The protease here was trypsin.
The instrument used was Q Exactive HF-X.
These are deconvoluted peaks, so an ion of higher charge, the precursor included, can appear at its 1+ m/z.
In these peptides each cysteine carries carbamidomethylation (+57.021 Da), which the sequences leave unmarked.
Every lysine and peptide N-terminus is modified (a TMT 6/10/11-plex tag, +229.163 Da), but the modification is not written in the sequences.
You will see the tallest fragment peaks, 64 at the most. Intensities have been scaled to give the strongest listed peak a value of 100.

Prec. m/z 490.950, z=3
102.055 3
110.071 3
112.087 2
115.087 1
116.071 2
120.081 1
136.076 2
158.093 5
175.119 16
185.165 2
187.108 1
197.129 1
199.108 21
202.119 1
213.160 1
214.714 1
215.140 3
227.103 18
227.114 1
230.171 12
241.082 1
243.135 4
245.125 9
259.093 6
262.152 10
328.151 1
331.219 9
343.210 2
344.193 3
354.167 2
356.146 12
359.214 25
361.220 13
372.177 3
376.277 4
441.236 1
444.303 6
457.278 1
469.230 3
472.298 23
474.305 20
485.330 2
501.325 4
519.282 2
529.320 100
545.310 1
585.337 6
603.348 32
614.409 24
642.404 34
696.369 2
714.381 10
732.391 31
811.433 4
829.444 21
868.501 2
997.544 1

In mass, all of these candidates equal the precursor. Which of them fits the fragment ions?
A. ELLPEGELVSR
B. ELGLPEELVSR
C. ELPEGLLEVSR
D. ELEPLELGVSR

Option B: ELGLPEELVSR.

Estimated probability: 0.99
Assignments:
  529.320 b3
  642.404 b4
  603.348 y5
  732.391 y6
  359.214 b1
  614.409 a4
  472.298 b2
  829.444 y7
  199.108 internal PE-CO
  474.305 y4
  227.103 internal PE
  175.119 y1
  361.220 y3
  356.146 internal PEE
  230.171 cleaved tag
  714.381 y6-H2O
  262.152 y2
  331.219 a1
  245.125 y2-NH3
  259.093 internal EE
  585.337 y5-H2O
  444.303 a2
  158.093 y1-NH3
  501.325 a3
  243.135 internal EL
  811.433 y7-H2O
  372.177 internal EEL
  469.230 internal LPEE
  344.193 y3-NH3
  102.055 imm. E
  215.140 internal EL-CO
  354.167 internal EEL-H2O
  185.165 internal LV-CO
  868.501 b6
  112.087 imm. R-NH3
  343.210 y3-H2O
  187.108 internal VS
  457.278 y4-NH3
  213.160 internal LV
  241.082 internal EE-H2O
  997.544 b7